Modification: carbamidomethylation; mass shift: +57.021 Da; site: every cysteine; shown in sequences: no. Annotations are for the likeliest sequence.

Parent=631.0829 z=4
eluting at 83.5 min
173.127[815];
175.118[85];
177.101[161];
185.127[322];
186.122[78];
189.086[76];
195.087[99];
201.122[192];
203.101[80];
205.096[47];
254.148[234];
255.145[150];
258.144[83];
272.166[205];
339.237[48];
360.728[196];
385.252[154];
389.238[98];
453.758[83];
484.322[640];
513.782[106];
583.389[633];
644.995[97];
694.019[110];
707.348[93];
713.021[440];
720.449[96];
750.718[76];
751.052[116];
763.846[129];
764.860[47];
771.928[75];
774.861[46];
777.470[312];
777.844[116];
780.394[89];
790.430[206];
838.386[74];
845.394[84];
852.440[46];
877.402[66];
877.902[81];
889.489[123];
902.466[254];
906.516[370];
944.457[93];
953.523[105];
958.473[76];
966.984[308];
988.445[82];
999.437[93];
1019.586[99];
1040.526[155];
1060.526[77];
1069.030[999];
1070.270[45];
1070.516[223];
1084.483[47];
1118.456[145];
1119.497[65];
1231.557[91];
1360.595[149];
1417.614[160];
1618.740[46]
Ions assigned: 175.118 y1+ | 385.252 y3+ | 484.322 y4+ | 583.389 y5+ | 720.449 y6+ | 360.728 y6++ | 777.470 y7+ | 389.238 y7++ | 906.516 y8+ | 453.758 y8++ | 1019.586 y9+ | 771.928 y13++ | 902.466 y15++ | 966.984 y16++ | 644.995 y16+++ | 1040.526 y17++ | 694.019 y17+++ | 185.127 b2+ | 1069.030 b19++ | 713.021 b19+++ | 750.718 b20+++ | 255.145 y2-NH3+ | 889.489 y8-NH3+ | 958.473 y16-NH3++ | 254.148 b3-H2O+ | 173.127 internal-LS-CO | 177.101 internal-GF-CO | 195.087 internal-GH | 201.122 internal-LS | 205.096 internal-GF | 258.144 internal-SIG | 751.052 b20+++ isotope
Candidate peptides:
1) ALSIGFETCRYGFIEGHVVIPR, 99%
Formula: C115H177N31O31S; Precursor mass error: +3.1 ppm; Intensity explained: 71%; Protein's organism: Homo sapiens; Measured neutral mass: 2520.302 Da

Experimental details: This sample is of Homo sapiens origin. Proteolysis was carried out with trypsin. The fragments were produced by HCD.